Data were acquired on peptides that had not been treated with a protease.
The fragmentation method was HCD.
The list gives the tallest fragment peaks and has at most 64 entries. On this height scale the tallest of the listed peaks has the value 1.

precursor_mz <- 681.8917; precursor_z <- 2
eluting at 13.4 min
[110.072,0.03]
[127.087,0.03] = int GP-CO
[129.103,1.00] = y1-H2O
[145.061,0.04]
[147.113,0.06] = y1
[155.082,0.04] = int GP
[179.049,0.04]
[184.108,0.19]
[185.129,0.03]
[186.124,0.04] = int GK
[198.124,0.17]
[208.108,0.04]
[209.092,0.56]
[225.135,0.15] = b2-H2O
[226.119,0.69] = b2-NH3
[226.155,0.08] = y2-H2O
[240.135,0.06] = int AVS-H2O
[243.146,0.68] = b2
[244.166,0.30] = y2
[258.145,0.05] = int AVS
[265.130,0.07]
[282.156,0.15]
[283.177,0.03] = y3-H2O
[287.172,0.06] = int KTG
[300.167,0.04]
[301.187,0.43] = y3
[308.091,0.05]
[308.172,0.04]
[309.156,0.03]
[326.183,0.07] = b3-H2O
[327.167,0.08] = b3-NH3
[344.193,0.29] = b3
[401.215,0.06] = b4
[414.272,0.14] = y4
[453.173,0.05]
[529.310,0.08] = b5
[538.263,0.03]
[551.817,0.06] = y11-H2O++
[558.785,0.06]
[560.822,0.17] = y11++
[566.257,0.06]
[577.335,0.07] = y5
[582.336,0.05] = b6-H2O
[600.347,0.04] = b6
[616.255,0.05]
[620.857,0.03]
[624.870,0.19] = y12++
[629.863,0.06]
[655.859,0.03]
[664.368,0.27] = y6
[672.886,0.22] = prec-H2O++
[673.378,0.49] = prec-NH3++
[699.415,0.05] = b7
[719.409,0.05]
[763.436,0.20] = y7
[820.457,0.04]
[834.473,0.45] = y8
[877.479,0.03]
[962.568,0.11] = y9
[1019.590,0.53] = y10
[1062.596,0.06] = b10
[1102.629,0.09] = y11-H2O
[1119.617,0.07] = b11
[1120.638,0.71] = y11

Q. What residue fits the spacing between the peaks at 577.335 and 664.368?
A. The residue mass of serine (S) is 87.032, which matches the gap of 87.033.

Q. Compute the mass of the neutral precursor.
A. A neutral mass of 1361.769 Da follows from (m/z − 1.00728) × 2.

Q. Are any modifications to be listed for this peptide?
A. None to report.

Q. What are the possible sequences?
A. NKTGKAVSYLGPK (0.99)

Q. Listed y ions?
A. y1, y2, y3, y4, y5, y6, y7, y8, y9, y10, y11 and y12.

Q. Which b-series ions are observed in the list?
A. b2, b3, b4, b5, b6, b7, b10 and b11.

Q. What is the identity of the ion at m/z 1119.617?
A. At m/z 1119.617 the ion is b11, which denotes the first 11 residues (NKTGKAVSYLG), charge 1+.